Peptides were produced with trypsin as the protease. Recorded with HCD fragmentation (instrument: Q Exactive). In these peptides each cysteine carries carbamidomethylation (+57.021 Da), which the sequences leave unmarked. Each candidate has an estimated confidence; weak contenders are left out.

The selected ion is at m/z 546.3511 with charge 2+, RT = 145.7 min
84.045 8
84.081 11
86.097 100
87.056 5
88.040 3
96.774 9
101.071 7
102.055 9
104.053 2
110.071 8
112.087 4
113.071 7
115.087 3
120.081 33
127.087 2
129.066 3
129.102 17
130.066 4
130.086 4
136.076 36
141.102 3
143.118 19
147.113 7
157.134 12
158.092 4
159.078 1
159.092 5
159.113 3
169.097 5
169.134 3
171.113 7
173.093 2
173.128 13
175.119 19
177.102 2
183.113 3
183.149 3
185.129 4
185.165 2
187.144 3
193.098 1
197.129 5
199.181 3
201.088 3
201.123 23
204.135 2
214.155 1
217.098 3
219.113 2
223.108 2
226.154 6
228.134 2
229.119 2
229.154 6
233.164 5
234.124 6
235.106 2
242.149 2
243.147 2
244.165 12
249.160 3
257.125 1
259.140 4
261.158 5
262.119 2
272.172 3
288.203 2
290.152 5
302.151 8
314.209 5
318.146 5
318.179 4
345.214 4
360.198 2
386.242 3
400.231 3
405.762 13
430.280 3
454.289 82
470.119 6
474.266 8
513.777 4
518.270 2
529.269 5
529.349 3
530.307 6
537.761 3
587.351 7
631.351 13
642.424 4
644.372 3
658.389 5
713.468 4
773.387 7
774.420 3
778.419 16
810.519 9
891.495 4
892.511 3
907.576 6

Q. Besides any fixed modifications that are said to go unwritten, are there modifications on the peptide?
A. No modification to report.

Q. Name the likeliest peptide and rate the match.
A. AIPPALVIAAR
Posterior probability: 99%

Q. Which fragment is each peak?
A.
175.119,y1
430.280,y4
529.349,y5
642.424,y6
713.468,y7
810.519,y8
405.762,y8++
907.576,y9
454.289,y9++
185.129,b2
158.092,y1-NH3
157.134,a2
86.097,immonium L/I
112.087,immonium R-NH3